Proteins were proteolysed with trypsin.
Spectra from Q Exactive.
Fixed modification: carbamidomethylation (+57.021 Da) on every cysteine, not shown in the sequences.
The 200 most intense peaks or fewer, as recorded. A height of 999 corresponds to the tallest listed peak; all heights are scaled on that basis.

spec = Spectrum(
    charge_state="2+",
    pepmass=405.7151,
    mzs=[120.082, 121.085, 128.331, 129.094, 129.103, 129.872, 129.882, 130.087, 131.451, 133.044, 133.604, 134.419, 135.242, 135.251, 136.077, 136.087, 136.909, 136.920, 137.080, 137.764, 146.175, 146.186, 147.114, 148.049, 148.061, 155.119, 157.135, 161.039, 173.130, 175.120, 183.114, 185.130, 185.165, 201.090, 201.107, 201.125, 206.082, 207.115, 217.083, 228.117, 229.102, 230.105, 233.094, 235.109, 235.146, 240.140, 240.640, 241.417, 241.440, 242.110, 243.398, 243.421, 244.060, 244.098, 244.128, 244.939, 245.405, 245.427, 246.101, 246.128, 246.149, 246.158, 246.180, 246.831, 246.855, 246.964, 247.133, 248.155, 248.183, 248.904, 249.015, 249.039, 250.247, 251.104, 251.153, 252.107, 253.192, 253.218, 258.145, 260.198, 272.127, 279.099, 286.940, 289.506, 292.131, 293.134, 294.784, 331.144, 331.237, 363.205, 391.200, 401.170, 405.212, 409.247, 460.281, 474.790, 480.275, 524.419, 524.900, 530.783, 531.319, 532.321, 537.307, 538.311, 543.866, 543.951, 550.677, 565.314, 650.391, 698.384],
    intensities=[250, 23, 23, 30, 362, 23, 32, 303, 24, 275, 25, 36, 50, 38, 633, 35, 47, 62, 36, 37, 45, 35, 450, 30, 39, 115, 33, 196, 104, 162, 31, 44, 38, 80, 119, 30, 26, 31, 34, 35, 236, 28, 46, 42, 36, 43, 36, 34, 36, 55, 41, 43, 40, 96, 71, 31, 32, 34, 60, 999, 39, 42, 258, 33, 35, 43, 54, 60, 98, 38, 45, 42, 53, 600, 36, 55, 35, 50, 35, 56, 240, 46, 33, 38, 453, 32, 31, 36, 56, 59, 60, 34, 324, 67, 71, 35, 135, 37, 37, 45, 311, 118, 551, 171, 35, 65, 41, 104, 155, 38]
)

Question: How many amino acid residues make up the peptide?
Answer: Residue count: 7.

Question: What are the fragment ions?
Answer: 147.114 is y1 +K, 246.180 is y2 +V, 409.247 is y3 +Y, 537.307 is y5 +GA, 650.391 is y6 +I, 331.144 is b3 +CIG, 129.103 is y1-H2O, 130.087 is y1-NH3, 133.044 is a1, 246.128 is a2, 292.131 is internal-GAY, 391.200 is internal-GAYV, 136.077 is immonium Y, 293.134 is internal-GAY+i, 538.311 is y5+i

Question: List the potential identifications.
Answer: CIGAYVK
Conf.: high, 99%

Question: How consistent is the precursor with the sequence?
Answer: The theoretical value, m/z 405.7126, yields a relative error of +6.3 ppm.

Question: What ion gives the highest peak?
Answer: The signal at m/z 246.128 corresponds to a2, namely the first 2 residues (CI), charge 1+, minus CO.

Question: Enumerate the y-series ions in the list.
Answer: y1, y2, y3, y5 and y6.

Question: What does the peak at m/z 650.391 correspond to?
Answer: That's y6 at m/z 650.391, in other words the last 6 residues (IGAYVK), charge 1+.